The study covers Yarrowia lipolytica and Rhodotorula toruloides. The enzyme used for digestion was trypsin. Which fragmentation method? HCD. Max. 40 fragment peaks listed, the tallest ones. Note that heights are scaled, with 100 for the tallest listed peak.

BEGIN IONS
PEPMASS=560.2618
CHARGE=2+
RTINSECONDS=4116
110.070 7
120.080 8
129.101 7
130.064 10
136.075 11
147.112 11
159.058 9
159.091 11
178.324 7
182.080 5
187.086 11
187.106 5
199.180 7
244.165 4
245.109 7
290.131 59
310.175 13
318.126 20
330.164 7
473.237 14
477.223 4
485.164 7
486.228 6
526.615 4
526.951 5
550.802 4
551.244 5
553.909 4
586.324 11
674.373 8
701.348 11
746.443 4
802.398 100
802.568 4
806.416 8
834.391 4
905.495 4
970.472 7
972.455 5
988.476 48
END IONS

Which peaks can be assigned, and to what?
y1-H2O (129.101), immonium Y (136.075), y1 (147.112), immonium W (159.091), a2 (290.131), y2 (310.175), b2 (318.126), int(TDI) (330.164), y3 (473.237), y7-NH3 2+ (486.228), y4 (586.324), y5 (701.348), y6 (802.398), y7-H2O (970.472), y7 (988.476)

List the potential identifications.
MWTDIYYK
Chance of being right: 0.99